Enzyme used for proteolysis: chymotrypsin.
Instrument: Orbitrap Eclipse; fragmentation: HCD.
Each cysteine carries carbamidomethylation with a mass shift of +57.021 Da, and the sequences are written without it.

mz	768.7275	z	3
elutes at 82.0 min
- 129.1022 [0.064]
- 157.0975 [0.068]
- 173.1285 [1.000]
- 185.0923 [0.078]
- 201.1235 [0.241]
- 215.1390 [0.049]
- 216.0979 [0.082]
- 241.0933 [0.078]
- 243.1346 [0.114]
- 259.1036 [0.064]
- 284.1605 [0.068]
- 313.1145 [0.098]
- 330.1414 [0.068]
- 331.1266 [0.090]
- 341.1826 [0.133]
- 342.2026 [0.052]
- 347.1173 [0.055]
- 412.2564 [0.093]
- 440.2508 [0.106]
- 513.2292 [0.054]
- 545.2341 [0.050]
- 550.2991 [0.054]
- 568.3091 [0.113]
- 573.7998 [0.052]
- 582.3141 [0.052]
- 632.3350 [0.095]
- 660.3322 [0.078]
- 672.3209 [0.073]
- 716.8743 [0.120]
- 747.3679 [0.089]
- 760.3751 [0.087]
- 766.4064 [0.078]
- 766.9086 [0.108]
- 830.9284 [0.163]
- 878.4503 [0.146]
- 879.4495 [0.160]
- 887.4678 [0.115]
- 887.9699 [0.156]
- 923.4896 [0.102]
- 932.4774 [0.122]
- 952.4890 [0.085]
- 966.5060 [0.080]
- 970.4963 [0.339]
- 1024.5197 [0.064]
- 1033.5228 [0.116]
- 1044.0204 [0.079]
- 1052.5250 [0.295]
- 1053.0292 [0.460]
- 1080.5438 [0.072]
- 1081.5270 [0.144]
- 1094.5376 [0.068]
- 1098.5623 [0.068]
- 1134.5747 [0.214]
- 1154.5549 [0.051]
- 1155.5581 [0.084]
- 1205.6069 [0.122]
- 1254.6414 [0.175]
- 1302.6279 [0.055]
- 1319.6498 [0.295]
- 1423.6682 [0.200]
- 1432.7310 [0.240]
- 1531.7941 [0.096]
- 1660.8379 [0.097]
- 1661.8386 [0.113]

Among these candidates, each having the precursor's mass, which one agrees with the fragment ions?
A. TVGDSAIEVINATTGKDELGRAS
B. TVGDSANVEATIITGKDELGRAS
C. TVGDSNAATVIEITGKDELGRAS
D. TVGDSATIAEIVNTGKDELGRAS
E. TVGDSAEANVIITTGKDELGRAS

A. For the b and y ions, the match counts are 18 for A, 9 for B, 8 for C, 8 for D and 9 for E.

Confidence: near certain, 99%
Peak annotations: 632.3350 y6, 747.3679 y7, 932.4774 y9, 1033.5228 y10, 1134.5747 y11, 1205.6069 y12, 1319.6498 y13, 660.3322 y13^2, 1432.7310 y14, 716.8743 y14^2, 1531.7941 y15, 766.4064 y15^2, 1660.8379 y16, 830.9284 y16^2, 887.4678 y17^2, 966.5060 y19^2, 1052.5250 y21^2, 201.1235 b2, 1302.6279 y13-NH3, 1044.0204 y21-NH3^2, 513.2292 b6-H2O, 173.1285 a2, 129.1022 int VG-CO, 157.0975 int VG, 215.1390 int IE-CO, 243.1346 int IE, 331.1266 int GDSA, 342.2026 int IEV, 766.9086 y15^2 isotope, 887.9699 y17^2 isotope, 1053.0292 y21^2 isotope, 1661.8386 y16 isotope